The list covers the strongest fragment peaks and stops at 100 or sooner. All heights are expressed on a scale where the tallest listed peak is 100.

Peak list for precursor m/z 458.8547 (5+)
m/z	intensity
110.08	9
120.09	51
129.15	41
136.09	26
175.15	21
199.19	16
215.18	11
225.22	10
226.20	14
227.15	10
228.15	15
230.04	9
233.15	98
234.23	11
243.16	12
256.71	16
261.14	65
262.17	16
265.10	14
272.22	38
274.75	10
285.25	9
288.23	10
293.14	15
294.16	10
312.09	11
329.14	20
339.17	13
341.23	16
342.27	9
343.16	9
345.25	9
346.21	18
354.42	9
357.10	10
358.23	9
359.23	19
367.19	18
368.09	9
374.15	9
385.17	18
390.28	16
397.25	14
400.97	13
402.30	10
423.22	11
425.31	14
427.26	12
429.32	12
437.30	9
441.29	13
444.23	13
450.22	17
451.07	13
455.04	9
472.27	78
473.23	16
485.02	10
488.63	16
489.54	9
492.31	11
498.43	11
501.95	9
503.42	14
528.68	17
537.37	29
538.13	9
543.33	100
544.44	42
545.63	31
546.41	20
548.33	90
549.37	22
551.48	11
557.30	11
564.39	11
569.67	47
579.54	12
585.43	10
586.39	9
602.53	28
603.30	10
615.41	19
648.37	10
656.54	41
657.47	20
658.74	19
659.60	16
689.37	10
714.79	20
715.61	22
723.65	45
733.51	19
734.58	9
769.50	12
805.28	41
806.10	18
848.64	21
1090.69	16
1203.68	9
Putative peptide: DKDLLPYEIINKDGKPYIR
Match probability: 99%
Calculated mass: 2289.2369 Da
Intensity explained: 28%
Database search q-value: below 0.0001
Protein's organism: Toxoplasma gondii
Measured neutral mass: 2289.237 Da
Order taken from the database: D1-D3, E8-I9, N11-K12, G14-K15, P16-Y17
Matched peaks:
mz,ion
175.15,y1 +R
288.23,y2 +I
548.33,y4 +PY
733.51,y6 +GK
848.64,y7 +D
1090.69,y9 +NK
1203.68,y10 +I
602.53,y10++
723.65,y12++ +EI
805.28,y13++ +Y
569.67,y14+++ +P
359.23,b3 +DKD
472.27,b4 +L
585.43,b5 +L
423.22,b7++ +PY
226.20,b2-H2O or y3++
136.09,Y immonium
473.23,b4 isotope
549.37,y4 isotope
734.58,y6 isotope

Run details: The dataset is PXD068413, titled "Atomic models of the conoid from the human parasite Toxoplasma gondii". The specimen is from Toxoplasma gondii. Protease: trypsin. Data were collected on Orbitrap Eclipse. Fragment masses are of low resolution, good to about 0.5 m/z.